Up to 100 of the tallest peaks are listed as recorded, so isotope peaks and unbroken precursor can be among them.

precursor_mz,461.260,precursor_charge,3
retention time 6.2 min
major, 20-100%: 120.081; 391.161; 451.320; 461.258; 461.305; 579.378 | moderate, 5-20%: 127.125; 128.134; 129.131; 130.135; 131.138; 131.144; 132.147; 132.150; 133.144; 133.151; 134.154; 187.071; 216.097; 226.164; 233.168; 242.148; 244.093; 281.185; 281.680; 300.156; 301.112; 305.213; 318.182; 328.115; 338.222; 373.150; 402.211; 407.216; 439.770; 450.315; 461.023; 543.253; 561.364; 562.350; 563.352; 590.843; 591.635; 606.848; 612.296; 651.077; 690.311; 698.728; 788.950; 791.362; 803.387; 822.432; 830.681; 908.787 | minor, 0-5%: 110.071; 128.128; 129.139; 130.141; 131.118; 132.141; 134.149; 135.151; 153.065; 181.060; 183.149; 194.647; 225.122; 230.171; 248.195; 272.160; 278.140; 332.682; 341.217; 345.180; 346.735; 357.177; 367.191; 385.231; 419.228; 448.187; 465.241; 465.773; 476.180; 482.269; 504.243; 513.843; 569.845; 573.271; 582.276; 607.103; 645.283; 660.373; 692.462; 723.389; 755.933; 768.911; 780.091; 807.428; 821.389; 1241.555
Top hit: NEFLGELQK(tmtpro) [confident, 98%]
Chemical formula: C56[13C]7H101N13[15N]2O19; Monoisotopic mass: 1380.7574 Da; Intensity explained: 63%; Neutral mass: 1380.758 Da
Annotated peaks:
y1: 451.320
y1^2+: 226.164
y2: 579.378
y3: 692.462
y3^2+: 346.735
y5^2+: 439.770
y7^2+: 569.845
b2: 244.093
b3: 391.161
b4: 504.243
b6: 690.311
b7: 803.387
y2-H2O: 561.364
y2-NH3: 562.350
y2-NH3^2+: 281.680
y3-NH3^2+: 338.222
b3-H2O: 373.150
b5-H2O: 543.253
a2: 216.097
precursor^3+: 461.258
internal GE: 187.071
internal LQ: 242.148
internal LGE: 300.156
internal FLG: 318.182
immonium F: 120.081
whole tag: 305.213
reporter: 127.125
reporter: 128.128
reporter: 128.134
reporter: 129.131
reporter: 129.139
reporter: 130.135
reporter: 130.141
reporter: 131.138
reporter: 131.144
reporter: 132.141
reporter: 132.147
reporter: 132.150
reporter: 133.144
reporter: 133.151
reporter: 134.149
reporter: 134.154
reporter: 135.151
y2-NH3 isotope: 563.352

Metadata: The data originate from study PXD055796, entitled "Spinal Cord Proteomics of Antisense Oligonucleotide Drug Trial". The sample analysed here came from Homo sapiens. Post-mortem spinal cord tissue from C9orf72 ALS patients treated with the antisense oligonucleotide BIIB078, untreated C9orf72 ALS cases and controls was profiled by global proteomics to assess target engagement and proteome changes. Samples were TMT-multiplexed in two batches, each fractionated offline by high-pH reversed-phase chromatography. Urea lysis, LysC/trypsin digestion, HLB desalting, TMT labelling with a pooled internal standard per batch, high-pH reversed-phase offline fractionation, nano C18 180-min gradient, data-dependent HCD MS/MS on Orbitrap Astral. Recorded for this sample: run type: fraction series; material: spinal cord tissue; extract: high-pH reversed-phase peptide fraction; fraction: 55. Protease: trypsin. Instrument used: Orbitrap Astral. Fragmentation used: HCD.